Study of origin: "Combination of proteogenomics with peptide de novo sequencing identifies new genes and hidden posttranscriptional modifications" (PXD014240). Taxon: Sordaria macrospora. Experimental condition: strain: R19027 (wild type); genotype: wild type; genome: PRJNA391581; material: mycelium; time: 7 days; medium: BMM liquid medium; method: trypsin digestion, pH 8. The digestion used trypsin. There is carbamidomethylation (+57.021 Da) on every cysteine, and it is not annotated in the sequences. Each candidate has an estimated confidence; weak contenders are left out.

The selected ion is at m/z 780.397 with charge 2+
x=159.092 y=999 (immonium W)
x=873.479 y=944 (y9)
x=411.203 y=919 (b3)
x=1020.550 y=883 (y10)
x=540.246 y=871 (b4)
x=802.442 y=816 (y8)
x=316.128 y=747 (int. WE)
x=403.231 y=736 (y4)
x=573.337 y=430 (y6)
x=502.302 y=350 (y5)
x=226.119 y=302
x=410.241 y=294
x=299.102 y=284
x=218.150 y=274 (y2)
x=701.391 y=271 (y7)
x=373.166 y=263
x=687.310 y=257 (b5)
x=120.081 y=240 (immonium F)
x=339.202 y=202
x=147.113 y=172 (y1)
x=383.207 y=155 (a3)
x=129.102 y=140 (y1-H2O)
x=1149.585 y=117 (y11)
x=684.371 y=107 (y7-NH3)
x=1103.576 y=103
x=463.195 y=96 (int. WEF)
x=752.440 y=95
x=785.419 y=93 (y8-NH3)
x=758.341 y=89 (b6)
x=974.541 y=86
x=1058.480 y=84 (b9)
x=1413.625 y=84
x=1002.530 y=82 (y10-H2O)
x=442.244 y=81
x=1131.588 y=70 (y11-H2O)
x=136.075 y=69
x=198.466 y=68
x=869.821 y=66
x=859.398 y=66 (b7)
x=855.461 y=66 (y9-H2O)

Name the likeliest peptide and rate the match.
#1 [Gln->pyro-Glu]-QLWEFATQAVGQAK | near certain, 99%

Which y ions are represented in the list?
y1, y2, y4, y5, y6, y7, y8, y9, y10 and y11.

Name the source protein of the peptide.
Uncharacterized protein (SMACR_07795, A0A8S8ZK97), residues 796 to 809.

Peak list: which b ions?
b3, b4, b5, b6, b7 and b9.

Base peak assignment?
The peak at m/z 159.092 comes from immonium W, that is, the immonium ion of tryptophan.